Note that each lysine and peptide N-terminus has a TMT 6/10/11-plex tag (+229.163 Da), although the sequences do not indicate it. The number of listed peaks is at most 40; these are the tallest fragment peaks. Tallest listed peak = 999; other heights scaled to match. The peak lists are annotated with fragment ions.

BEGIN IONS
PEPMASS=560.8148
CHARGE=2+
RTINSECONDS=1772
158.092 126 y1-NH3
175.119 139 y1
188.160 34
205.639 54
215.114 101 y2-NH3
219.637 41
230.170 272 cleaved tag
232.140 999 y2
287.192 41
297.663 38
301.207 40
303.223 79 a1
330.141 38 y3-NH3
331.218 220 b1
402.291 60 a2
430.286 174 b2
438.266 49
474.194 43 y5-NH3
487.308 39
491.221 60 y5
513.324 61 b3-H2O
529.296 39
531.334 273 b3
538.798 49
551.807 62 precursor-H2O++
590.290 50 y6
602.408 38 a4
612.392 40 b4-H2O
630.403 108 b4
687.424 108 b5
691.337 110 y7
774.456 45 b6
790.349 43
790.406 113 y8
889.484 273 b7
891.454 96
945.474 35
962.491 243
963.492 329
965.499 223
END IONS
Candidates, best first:
#1 TVTVGSDGR | 90%
Formula: C43[13C]4H82N13[15N]O17
Mass error: +5.7 ppm
Explained intensity: 72%
Cleavages seen: 8 of 8
Measured neutral mass: 1119.615 Da

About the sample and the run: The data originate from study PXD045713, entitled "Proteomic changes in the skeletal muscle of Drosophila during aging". Source organism: Drosophila melanogaster. Experimental condition: run type: fraction series; strain: w1118; material: thorax (skeletal muscle), male; mixed conditions: age 1 week and 8 weeks; fraction: 10. Proteolysis: trypsin. Spectra were recorded on Orbitrap Fusion using HCD fragmentation.